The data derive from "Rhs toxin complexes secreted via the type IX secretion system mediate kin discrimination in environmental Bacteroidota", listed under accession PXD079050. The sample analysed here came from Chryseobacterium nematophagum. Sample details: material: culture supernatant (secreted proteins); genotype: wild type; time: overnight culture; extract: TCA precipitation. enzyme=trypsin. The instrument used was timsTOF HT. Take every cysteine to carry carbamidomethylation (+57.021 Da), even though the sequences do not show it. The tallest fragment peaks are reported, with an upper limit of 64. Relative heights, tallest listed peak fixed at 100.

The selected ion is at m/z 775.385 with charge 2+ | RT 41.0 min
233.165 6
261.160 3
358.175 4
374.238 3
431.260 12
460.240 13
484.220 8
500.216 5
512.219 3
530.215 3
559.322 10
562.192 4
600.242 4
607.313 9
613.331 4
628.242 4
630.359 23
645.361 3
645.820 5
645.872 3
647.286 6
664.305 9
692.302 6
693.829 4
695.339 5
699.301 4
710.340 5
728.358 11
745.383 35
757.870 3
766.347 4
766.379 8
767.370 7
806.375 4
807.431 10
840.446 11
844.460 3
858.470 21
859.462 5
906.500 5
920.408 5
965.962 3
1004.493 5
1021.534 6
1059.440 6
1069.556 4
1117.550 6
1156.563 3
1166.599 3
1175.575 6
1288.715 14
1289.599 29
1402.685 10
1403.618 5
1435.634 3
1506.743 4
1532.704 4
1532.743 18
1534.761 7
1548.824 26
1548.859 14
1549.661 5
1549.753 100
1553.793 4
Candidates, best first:
  FLD[-18.0106]GNYLDAQGNIK, probable, 85%
Elemental formula: C70H104N18O22
Calculated monoisotopic mass: 1548.7573 Da
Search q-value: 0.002
Observed mass: 1548.755 Da
Residues whose order the peaks leave open: G4-N5, N12-K14
Interpreted peaks: {"a2": 233.165, "b2": 261.160, "b3": 358.175, "y3": 374.238, "y4": 431.260, "b5-17": 512.219, "y5": 559.322, "y6-17": 613.331, "y6": 630.359, "a6": 664.305, "b6": 692.302, "y7-17": 728.358, "y7": 745.383, "precursor-18^2+": 766.379, "y8-18": 840.446, "y8": 858.470, "b8": 920.408, "y9-17": 1004.493, "y9": 1021.534, "y10-18": 1117.550, "y11-17": 1175.575, "y12": 1289.599, "y13": 1402.685, "precursor": 1549.753}